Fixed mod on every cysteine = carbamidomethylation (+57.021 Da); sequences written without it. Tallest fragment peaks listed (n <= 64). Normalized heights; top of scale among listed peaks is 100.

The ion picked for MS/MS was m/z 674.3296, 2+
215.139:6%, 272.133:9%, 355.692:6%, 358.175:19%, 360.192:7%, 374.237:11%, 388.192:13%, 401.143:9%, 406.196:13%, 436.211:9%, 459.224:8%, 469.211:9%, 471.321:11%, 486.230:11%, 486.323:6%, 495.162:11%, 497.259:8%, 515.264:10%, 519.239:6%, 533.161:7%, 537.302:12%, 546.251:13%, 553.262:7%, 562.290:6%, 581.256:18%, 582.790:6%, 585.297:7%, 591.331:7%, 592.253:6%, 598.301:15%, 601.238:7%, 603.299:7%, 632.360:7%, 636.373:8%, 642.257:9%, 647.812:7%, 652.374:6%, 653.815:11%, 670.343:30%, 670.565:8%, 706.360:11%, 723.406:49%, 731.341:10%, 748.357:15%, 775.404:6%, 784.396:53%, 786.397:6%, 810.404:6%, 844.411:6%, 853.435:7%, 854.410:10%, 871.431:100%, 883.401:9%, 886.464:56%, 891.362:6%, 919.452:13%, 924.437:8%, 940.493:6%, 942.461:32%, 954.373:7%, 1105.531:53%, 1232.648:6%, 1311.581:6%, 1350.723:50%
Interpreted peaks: 358.175 y3, 486.230 y4, 670.343 y6, 784.396 y7, 871.431 y8, 436.211 y8^2, 942.461 y9, 1105.531 y10, 553.262 y10^2, 406.196 b3, 469.211 y4-17, 854.410 y8-17, 924.437 y9-18, 388.192 b3-18, 459.224 b4-18, 546.251 b5-18, 731.341 b7-18, 844.411 b8-18, 215.139 a2
ID: ELYASNALQTTH, probability 0.99
Modified residues: none
Calculated monoisotopic mass: 1346.6466 Da
Intensity explained: 45%
Cleavages seen: 7 of 11
Peptide ends: one end was not made by the enzyme
Stretches of unproven order: E1-L2, A7-L8, T10-H12

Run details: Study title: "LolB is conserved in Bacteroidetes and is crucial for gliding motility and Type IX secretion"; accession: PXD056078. Organism: Flavobacterium johnsoniae. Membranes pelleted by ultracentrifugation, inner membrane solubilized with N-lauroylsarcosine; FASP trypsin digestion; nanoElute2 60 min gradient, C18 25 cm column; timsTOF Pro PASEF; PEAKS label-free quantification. The digestion used trypsin. Analysis was carried out on timsTOF Pro.